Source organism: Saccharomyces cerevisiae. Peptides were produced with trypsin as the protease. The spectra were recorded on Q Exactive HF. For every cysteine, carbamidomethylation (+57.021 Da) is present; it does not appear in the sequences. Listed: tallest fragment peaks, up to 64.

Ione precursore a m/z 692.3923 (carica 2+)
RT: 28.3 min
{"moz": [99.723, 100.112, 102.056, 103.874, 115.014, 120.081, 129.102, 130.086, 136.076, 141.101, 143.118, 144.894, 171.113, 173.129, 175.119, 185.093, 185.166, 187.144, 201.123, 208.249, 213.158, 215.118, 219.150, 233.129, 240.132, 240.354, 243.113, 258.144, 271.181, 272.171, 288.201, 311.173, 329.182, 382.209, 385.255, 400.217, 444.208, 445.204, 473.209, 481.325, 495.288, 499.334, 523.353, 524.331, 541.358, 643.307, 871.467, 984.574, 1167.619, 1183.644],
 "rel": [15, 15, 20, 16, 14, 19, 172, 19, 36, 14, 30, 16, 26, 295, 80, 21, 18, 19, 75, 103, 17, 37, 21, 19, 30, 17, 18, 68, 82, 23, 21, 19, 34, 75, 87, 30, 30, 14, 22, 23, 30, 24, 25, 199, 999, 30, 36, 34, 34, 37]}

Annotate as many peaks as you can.
a2 = 173.129; y1 = 175.119; b2 = 201.123; b3-H2O = 240.132; b3 = 258.144; y2-NH3 = 271.181; y2 = 288.201; b4-H2O = 311.173; b4 = 329.182; b5-H2O = 382.209; b5 = 400.217; internal-LTND = 444.208; b6-H2O = 495.288; y4-NH3 = 524.331; y4 = 541.358; y7 = 871.467; y8 = 984.574; y11 = 1183.644

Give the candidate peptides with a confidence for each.
TVGAALTNDPRIR
Confidence: 99%